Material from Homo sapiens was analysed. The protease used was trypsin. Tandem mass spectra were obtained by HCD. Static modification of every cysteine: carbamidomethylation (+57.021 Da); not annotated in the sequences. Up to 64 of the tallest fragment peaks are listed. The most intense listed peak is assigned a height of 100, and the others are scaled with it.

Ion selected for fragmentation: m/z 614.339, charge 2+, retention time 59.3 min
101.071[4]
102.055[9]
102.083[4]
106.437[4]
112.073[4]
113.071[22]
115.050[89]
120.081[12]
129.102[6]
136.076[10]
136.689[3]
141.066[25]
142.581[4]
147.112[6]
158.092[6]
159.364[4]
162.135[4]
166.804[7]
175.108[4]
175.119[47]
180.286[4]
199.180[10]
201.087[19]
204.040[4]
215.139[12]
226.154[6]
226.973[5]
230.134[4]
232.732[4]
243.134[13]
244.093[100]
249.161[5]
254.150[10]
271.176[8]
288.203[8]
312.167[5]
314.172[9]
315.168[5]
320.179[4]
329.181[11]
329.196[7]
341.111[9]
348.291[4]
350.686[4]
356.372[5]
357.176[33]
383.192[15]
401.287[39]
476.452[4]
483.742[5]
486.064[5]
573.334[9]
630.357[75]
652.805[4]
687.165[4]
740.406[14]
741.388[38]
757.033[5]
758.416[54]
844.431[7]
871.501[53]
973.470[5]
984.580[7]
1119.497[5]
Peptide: [+43.0058]-AELLQGGDLLR, probability 99%
Modified residues: carbamylation on the N-terminus
Formula: C52H90N16O18
Monoisotopic mass: 1226.6619 Da
Cleavages seen: 9 of 10
Organism: Homo sapiens
Measured neutral mass: 1226.663 Da
Peak assignments: 175.119 (y1), 288.203 (y2), 401.287 (y3), 573.334 (y5), 630.357 (y6), 758.416 (y7), 871.501 (y8), 984.580 (y9), 115.050 (b1), 244.093 (b2), 357.176 (b3), 158.092 (y1-NH3), 271.176 (y2-NH3), 740.406 (y7-H2O), 741.388 (y7-NH3), 329.181 (a3), 215.139 (EL-CO internal), 243.134 (EL internal), 101.071 (immonium Q), 102.055 (immonium E)